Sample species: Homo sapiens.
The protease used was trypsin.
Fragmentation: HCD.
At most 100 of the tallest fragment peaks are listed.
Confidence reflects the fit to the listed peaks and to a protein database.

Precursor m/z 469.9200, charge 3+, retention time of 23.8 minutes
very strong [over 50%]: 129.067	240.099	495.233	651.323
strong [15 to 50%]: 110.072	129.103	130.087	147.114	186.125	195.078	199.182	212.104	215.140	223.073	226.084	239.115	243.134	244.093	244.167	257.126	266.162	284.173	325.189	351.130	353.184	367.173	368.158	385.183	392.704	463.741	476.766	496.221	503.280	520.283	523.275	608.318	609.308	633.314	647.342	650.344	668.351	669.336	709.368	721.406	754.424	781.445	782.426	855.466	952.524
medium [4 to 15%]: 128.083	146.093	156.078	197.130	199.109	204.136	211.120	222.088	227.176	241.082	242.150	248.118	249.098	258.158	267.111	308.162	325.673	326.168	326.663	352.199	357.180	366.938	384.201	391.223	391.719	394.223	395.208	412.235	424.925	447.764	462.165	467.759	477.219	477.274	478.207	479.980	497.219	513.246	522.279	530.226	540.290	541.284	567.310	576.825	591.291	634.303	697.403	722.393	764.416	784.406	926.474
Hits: {"QQQQLIQQQHK selected as M+1": 0.80}
Observed mass: 1406.738 Da (M+1 peak)
Explained peaks: 110.072 -> imm. H; 129.103 -> y1-H2O; 130.087 -> y1-NH3; 147.114 -> y1; 199.182 -> int. LI-CO; 227.176 -> int. LI; 239.115 -> b2-H2O; 240.099 -> b2-NH3; 242.150 -> int. QL; 257.126 -> b2; 266.162 -> y2-H2O; 284.173 -> y2; 326.168 -> y5-NH3++; 367.173 -> b3-H2O; 368.158 -> b3-NH3; 385.183 -> b3; 391.223 -> y6++; 394.223 -> y3-H2O; 395.208 -> y3-NH3; 412.235 -> y3; 447.764 -> y7++; 495.233 -> b4-H2O; 496.221 -> b4-NH3; 503.280 -> y8-NH3++; 513.246 -> b4; 522.279 -> y4-H2O; 523.275 -> y4-NH3; 540.290 -> y4; 567.310 -> y9-NH3++; 608.318 -> b5-H2O; 609.308 -> b5-NH3; 651.323 -> y5-NH3; 668.351 -> y5; 721.406 -> b6-H2O; 722.393 -> b6-NH3; 764.416 -> y6-NH3; 781.445 -> y6